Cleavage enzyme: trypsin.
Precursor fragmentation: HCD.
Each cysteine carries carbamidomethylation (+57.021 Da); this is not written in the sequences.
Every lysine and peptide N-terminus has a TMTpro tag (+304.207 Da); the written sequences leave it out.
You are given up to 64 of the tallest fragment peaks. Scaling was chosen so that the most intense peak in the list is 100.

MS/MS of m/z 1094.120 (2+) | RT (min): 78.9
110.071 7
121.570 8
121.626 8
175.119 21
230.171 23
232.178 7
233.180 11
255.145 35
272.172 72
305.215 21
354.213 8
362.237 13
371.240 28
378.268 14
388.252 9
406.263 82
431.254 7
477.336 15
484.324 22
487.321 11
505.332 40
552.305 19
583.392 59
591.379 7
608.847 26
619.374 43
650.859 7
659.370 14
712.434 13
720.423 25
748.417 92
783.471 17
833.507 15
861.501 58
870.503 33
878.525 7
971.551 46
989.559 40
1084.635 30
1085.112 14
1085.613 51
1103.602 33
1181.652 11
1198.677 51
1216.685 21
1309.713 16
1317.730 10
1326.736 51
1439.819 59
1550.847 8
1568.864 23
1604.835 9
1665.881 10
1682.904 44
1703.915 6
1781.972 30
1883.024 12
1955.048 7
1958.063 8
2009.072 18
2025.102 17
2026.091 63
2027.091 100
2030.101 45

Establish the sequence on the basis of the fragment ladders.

Given a precursor m/z of 1094.120 and a charge of 2+, the neutral mass equals 2186.225 Da.

The y series goes from the C-terminus, and its starting value is water plus a proton (19.018):
y1 175.119: +156.101 = R
y2 272.172: +97.053 = P
y3 371.240: +99.068 = V
y4 484.324: +113.084 = L/I
y5 583.392: +99.068 = V
y6 712.434: +129.042 = E
y7 783.471: +71.037 = A
y8 870.503: +87.032 = S
y9 971.551: +101.048 = T
y10 1084.635: +113.084 = L/I
y11 1198.677: +114.042 = N
y12 1326.736: +128.059 = Q
y13 1439.819: +113.083 = L/I
y14 1568.864: +129.045 = E
y15 1682.904: +114.040 = N
y16 1781.972: +99.068 = V
The gap from the last y ion to the whole peptide (MH+) is 405.26, which corresponds to T with the terminal +304.21

b-ion ladder, read starting at the N-terminus, from a single proton (1.007):
b1 406.263: +405.256 = T with the terminal +304.21
b2 505.332: +99.069 = V
b3 619.374: +114.042 = N
b4 748.417: +129.043 = E
b5 861.501: +113.084 = L/I
b6 989.559: +128.058 = Q
b7 1103.602: +114.043 = N
b8 1216.685: +113.083 = L/I
b9 1317.730: +101.045 = T
b(n) 1604.835: +287.105 = an unread stretch
b(n) 1703.915: +99.080 = V

Result: TVNELQNLTSAEVIVPR, 2186.223 Da (calculated). Note that the steps do not separate L from I.

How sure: secure, 99%
Marked peaks: 175.12 y1, 272.17 y2, 371.24 y3, 484.32 y4, 583.39 y5, 712.43 y6, 783.47 y7, 870.50 y8, 971.55 y9, 1084.64 y10, 1198.68 y11, 1326.74 y12, 1439.82 y13, 1568.86 y14, 1682.90 y15, 1781.97 y16, 406.26 b1, 505.33 b2, 619.37 b3, 748.42 b4, 861.50 b5, 989.56 b6, 1103.60 b7, 1216.69 b8, 1317.73 b9, 1604.84 b12, 1703.92 b13, 255.15 y2-NH3, 354.21 y3-NH3, 1181.65 y11-NH3, 1309.71 y12-NH3, 1550.85 y14-H2O, 1665.88 y15-NH3, 487.32 b2-H2O, 378.27 a1, 477.34 a2, 591.38 a3, 720.42 a4, 833.51 a5, 1085.11 precursor-H2O++, 1085.61 precursor-NH3++, 305.22 whole tag